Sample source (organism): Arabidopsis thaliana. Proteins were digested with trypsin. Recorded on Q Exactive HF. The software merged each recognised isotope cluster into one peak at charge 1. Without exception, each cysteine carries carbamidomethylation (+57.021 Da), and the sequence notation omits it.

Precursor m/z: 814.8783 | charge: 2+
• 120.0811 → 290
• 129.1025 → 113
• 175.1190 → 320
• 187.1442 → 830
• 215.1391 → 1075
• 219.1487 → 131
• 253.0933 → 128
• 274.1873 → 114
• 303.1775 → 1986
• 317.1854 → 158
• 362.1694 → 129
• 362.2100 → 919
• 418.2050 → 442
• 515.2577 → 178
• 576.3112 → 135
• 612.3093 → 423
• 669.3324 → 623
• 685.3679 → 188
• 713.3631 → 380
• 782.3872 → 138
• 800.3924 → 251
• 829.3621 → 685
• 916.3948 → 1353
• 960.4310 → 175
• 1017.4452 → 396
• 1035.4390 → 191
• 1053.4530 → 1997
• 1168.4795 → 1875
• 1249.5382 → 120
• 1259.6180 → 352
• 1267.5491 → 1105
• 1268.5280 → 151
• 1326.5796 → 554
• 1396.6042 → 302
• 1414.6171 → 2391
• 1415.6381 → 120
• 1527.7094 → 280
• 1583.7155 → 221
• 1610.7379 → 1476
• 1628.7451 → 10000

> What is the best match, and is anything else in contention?
1) TLFVDHSCGPPN[Deamidated]GAR (0.99)

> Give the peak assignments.
y1 (175.1190), y3 (303.1775), y4 (418.2050), y5 (515.2577), y6 (612.3093), y7 (669.3324), y8 (829.3621), y9 (916.3948), y10 (1053.4530), y11 (1168.4795), y12 (1267.5491), y13 (1414.6171), y14 (1527.7094), b2 (215.1391), b3 (362.2100), b6 (713.3631), b7 (800.3924), b8 (960.4310), b9 (1017.4452), b12 (1326.5796), y10-H2O (1035.4390), y12-H2O (1249.5382), y13-H2O (1396.6042), b7-H2O (782.3872), a2 (187.1442), a6 (685.3679), precursor (1628.7451), int(DH) (253.0933), int(FVD) (362.1694), imm(F) (120.0811)

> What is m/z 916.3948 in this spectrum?
m/z 916.3948 = y9; the last 9 residues (SCGPPNGAR), charge 1+.